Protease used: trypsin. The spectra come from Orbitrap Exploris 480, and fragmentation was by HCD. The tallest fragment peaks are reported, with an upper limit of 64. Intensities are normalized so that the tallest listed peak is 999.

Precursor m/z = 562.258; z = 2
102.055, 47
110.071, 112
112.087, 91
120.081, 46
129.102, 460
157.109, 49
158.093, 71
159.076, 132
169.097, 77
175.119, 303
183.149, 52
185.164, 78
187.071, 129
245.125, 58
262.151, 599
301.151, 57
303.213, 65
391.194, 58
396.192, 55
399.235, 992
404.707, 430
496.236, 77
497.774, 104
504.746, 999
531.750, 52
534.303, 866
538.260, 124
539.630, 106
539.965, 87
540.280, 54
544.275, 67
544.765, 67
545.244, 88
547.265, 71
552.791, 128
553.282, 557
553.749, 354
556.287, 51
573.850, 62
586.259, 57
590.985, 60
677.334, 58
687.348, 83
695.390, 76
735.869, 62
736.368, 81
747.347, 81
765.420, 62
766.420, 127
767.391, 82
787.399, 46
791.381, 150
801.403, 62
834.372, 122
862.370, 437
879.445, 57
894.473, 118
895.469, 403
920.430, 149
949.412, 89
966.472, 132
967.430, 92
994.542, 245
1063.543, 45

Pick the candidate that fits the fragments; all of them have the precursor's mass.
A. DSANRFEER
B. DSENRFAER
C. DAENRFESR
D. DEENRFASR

C. Looking at matched b and y ions, we get 4 for A, 3 for B, 9 for C and 6 for D.

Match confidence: good
Peak annotations:
- 175.119: y1
- 262.151: y2
- 391.194: y3
- 538.260: y4
- 404.707: y6++
- 504.746: y8++
- 187.071: b2
- 586.259: b5
- 862.370: b7
- 157.109: y1-H2O
- 158.093: y1-NH3
- 245.125: y2-NH3
- 677.334: y5-NH3
- 791.381: y6-NH3
- 396.192: y6-NH3++
- 920.430: y7-NH3
- 496.236: y8-NH3++
- 159.076: a2
- 834.372: a7
- 553.749: prec-NH3++
- 547.265: int. ENRF
- 102.055: imm. E
- 112.087: imm. R-NH3
- 120.081: imm. F